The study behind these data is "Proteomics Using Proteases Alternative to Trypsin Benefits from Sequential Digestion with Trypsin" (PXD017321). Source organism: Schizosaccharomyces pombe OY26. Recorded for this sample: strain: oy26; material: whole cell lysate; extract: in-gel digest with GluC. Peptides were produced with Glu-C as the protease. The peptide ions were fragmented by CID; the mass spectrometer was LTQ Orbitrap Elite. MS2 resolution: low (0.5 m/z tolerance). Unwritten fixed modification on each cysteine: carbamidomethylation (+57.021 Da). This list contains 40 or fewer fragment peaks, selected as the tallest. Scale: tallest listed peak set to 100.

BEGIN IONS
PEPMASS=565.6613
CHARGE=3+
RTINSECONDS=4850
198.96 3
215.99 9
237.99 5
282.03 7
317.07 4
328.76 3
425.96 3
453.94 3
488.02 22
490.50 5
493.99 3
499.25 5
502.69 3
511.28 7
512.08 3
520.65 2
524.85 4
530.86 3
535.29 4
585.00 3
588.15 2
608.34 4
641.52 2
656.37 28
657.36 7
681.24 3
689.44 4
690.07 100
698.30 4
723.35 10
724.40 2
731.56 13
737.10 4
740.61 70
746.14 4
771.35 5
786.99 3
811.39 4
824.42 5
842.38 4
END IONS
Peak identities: 656.37 = y6, 771.35 = y7, 842.38 = y8, 535.29 = y10²⁺, 585.00 = y11²⁺, 641.52 = y12²⁺, 690.07 = y13²⁺, 740.61 = y14²⁺, 215.99 = b2, 317.07 = b3, 689.44 = b13²⁺, 824.42 = y8-H2O, 731.56 = y14-H2O²⁺, 488.02 = y14-H2O³⁺, 198.96 = b2-NH3, 608.34 = b6-H2O, 499.25 = a5, 657.36 = y6 isotope
Top candidate: SQTPLVKVADPKILGE, 99%
Molecular formula: C76H131N19O24; Matched intensity: 77%; Cleavages seen: 9 of 15; Source protein: Small ribosomal subunit protein eS12B (rps1202, O74322); Location: 90-105; Residues whose order the peaks leave open: S1-Q2, K7-V8, P11-I13, L14-E16